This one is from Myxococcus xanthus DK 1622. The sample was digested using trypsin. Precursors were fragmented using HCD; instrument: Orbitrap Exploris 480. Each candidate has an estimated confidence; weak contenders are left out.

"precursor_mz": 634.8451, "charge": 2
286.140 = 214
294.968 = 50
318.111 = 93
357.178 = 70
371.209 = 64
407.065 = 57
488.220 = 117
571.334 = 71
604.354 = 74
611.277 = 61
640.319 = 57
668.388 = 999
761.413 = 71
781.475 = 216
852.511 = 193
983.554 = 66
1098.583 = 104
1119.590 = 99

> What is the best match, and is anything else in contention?
GLDMALPPLWR
P(correct): 99%

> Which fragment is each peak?
668.39 [y5], 781.48 [y6], 286.14 [b3], 852.51 [y7], 488.22 [b5], 1098.58 [y9], 318.11 [internal-DMA], 571.33 [y4], 983.55 [y8]

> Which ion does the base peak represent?
Peak at m/z 668.388, assigned y5: the last 5 residues (PPLWR), charge 1+.